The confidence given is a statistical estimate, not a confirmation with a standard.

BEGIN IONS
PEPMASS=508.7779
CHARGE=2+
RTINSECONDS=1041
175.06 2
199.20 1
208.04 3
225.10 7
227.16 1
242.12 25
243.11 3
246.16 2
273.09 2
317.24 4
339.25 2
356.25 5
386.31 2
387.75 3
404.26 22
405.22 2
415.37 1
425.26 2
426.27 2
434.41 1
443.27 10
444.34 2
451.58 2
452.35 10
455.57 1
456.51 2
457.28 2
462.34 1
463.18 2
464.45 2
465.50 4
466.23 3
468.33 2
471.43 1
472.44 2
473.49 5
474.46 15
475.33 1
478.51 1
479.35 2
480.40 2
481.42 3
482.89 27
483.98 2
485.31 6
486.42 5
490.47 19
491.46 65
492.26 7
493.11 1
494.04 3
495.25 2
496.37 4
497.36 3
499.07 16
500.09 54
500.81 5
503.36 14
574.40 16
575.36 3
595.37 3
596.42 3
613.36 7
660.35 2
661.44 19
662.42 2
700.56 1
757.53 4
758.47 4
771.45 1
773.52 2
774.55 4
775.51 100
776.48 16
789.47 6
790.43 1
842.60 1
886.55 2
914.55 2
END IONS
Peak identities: 246.16 is y2, 317.24 is y3, 404.26 is y4, 503.36 is y5, 574.40 is y6, 661.44 is y7, 775.51 is y8, 452.35 is y9++, 242.12 is b2, 356.25 is b3, 443.27 is b4, 613.36 is b6, 485.31 is y5-H2O, 757.53 is y8-H2O, 225.10 is b2-NH3, 425.26 is b4-H2O, 496.37 is b5-H2O, 595.37 is b6-H2O, 596.42 is b6-NH3, 500.09 is p-H2O++, 405.22 is y4 isotope, 444.34 is b4 isotope, 575.36 is y6 isotope, 662.42 is y7 isotope, 776.48 is y8 isotope
Sequence: LQNSAVSAAR
Confidence: secure, 99%
Alternative assignments: nothing close
Formula: C41H73N15O15
Calculated mass: 1015.5411 Da
Matched intensity: 57%
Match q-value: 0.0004
Protein match: Acetyl-CoA carboxylase, carboxyltransferase component (SAMN02745229_02303, A0A1M5ZIK5)
Neutral mass: 1015.541 Da

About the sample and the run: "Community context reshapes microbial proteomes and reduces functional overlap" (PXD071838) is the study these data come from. Proteolysis was carried out with trypsin. Fragmentation used: CID. Expect fragment mass errors of up to 0.5 m/z.